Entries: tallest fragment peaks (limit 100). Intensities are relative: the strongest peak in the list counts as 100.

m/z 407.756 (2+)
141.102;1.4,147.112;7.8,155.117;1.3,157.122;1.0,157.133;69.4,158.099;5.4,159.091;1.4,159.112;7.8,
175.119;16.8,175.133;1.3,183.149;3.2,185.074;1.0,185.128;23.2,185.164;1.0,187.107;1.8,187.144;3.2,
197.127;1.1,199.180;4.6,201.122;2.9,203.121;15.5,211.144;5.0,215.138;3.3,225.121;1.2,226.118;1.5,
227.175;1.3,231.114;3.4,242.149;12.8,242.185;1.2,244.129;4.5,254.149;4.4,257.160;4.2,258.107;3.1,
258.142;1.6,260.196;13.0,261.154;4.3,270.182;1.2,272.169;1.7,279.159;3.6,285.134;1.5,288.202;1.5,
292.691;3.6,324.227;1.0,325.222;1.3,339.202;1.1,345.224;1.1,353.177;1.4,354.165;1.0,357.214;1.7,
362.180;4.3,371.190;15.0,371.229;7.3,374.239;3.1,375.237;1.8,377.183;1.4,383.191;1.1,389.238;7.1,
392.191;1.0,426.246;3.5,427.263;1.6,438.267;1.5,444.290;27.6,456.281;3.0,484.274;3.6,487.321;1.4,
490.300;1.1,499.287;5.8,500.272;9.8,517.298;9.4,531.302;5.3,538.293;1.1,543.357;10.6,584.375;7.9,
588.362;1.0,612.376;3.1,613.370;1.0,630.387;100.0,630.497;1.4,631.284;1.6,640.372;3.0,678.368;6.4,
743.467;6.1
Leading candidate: ALLQELK 0.65; else AILQELK 0.30
The I/L forms fit the peaks equally well.
Observed mass: 813.497 Da
Ions assigned under the best match:
- 630.387: y(5)
- 157.133: a(2)
- 185.128: b(2)
- 371.190: internal LQE
- 260.196: y(2)
- 242.149: internal LQ
- 500.272: y(4)-NH3
- 517.298: y(4)
- 147.112: y(1)
- 371.229: y(3)-H2O
- 389.238: y(3)
- 743.467: y(6)
- 499.287: y(4)-H2O
- 199.180: internal LL-CO
- 484.274: internal LLQE
- 612.376: y(5)-H2O
- 258.107: internal QE
- 227.175: internal LL
- 242.185: y(2)-H2O
- 538.293: b(5)-NH3

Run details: Organism of origin: Rattus norvegicus. Recorded for this sample: material: beta cell line (insulinoma cells); extract: anti-FLAG co-immunoprecipitate, on-bead tryptic digest. Proteolysis was carried out with trypsin. Spectra were acquired by HCD fragmentation; the instrument was Q Exactive.